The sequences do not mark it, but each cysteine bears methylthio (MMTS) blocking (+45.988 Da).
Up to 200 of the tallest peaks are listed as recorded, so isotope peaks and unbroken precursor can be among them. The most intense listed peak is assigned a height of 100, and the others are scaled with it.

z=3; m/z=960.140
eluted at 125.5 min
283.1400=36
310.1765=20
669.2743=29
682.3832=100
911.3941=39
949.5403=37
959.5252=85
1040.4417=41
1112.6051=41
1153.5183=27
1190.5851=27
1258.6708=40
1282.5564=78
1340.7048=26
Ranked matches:
1. KLSAPGQPGLYIDQQELELEEDDYK (fairly high)
Calculated monoisotopic mass: 2877.3920 Da
Explained intensity: 76%
Backbone bonds with an ion: 10 of 24
Neutral mass: 2877.398 Da
Order taken from the database: K1-Q7, P8-L10, I12-D13, L19-E20, E21-D23, Y24-K25
Identified fragments: 310.1765 is y2 | 669.2743 is y5 | 911.3941 is y7 | 1040.4417 is y8 | 1153.5183 is y9 | 1282.5564 is y10 | 682.3832 is b7 | 949.5403 is b10 | 1112.6051 is b11 | 1340.7048 is b13 | 283.1400 is internal PGQ

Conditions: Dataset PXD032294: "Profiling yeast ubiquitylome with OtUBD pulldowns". Taxonomy: Saccharomyces cerevisiae. Recorded for this sample: material: whole cell lysate, affinity pulldown eluate; medium: YPD; time: mid-exponential phase. Digestion enzyme: trypsin. Acquired on Q Exactive.